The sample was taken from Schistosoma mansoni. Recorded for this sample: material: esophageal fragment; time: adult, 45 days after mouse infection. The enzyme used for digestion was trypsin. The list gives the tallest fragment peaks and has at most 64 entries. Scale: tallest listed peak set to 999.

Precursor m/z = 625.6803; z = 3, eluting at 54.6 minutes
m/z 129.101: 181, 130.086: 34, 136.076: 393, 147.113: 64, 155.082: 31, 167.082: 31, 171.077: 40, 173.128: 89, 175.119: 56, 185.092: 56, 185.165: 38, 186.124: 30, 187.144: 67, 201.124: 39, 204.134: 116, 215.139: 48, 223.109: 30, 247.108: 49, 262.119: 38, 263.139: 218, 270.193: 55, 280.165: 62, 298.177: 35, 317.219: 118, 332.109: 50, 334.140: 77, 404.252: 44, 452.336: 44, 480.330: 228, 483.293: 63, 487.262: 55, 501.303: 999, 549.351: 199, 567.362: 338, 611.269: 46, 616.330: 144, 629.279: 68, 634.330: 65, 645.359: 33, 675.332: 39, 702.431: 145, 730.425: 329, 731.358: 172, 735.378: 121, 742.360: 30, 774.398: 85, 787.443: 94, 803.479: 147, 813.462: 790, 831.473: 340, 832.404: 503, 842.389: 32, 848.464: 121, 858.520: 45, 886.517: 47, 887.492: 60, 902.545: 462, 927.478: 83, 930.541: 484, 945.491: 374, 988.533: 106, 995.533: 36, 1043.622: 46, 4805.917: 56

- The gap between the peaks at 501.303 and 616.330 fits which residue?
  The distance between the peaks is 115.027, which fits the residue mass of aspartate (D), 115.027.

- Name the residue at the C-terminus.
  K = lysine.

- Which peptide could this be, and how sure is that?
  RIPISYTVLTDDPSLGK
Match probability: 99%

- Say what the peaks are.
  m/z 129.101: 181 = y1-H2O, 130.086: 34 = y1-NH3, 136.076: 393 = immonium Y, 147.113: 64 = y1, 155.082: 31 = ?, 167.082: 31 = PS-H2O internal, 171.077: 40 = ?, 173.128: 89 = IS-CO internal, 175.119: 56 = b3-H2O(2+), 185.092: 56 = PS internal, 185.165: 38 = ?, 186.124: 30 = y2-H2O, 187.144: 67 = LT-CO internal, 201.124: 39 = IS internal, 204.134: 116 = y2, 215.139: 48 = LT internal, 223.109: 30 = ?, 247.108: 49 = ?, 262.119: 38 = ?, 263.139: 218 = ?, 270.193: 55 = b2, 280.165: 62 = PIS-H2O internal, 298.177: 35 = PIS internal, 317.219: 118 = y3, 332.109: 50 = TDD internal, 334.140: 77 = ?, 404.252: 44 = y4, 452.336: 44 = a4, 480.330: 228 = b4, 483.293: 63 = y5-H2O, 487.262: 55 = ?, 501.303: 999 = y5, 549.351: 199 = b5-H2O, 567.362: 338 = b5, 611.269: 46 = ?, 616.330: 144 = y6, 629.279: 68 = ?, 634.330: 65 = ?, 645.359: 33 = ?, 675.332: 39 = ?, 702.431: 145 = a6, 730.425: 329 = b6, 731.358: 172 = y7, 735.378: 121 = ?, 742.360: 30 = ?, 774.398: 85 = ?, 787.443: 94 = ?, 803.479: 147 = a7, 813.462: 790 = b7-H2O, 831.473: 340 = b7, 832.404: 503 = y8, 842.389: 32 = ?, 848.464: 121 = ?, 858.520: 45 = ?, 886.517: 47 = ?, 887.492: 60 = ?, 902.545: 462 = a8, 927.478: 83 = y9-H2O, 930.541: 484 = b8, 945.491: 374 = y9, 988.533: 106 = ?, 995.533: 36 = ?, 1043.622: 46 = b9, 4805.917: 56 = ?

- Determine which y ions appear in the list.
  y1, y2, y3, y4, y5, y6, y7, y8 and y9.